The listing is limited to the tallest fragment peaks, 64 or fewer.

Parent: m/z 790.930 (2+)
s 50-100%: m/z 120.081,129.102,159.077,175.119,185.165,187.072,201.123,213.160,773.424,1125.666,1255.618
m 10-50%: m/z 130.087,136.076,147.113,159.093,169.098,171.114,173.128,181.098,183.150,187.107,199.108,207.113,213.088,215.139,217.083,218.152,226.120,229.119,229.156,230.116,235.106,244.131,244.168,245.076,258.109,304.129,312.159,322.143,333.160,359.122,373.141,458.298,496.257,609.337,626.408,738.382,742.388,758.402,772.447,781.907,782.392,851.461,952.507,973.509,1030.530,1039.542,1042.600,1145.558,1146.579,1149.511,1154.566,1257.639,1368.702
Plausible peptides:
- VLITDSTLELTYGR | confident
Modifications: none
Chemical formula: C70H117N17O24
Calculated monoisotopic mass: 1579.8457 Da
Cleavages seen: 10 of 13
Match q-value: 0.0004
Source protein: ABC transporter ATP-binding protein arb1 (ARB1, A0ABP0DS55)
Precursor neutral mass: 1579.845 Da
Order not shown by the fragments: V1-L2, T11-G13
Ion assignments: 136.08 -> imm. Y | 175.12 -> y1 | 185.17 -> a2 | 213.16 -> b2 | 304.13 -> int. TYG-H2O | 322.14 -> int. TYG | 496.26 -> y4 | 609.34 -> y5 | 738.38 -> y6 | 851.46 -> y7 | 952.51 -> y8 | 1039.54 -> y9 | 1154.57 -> y10 | 1255.62 -> y11 | 1368.70 -> y12

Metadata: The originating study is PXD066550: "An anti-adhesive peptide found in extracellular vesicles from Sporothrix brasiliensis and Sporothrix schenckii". The sample material stems from Sporothrix sp. The peptides result from digestion with trypsin. Setup: Orbitrap Exploris 480, HCD.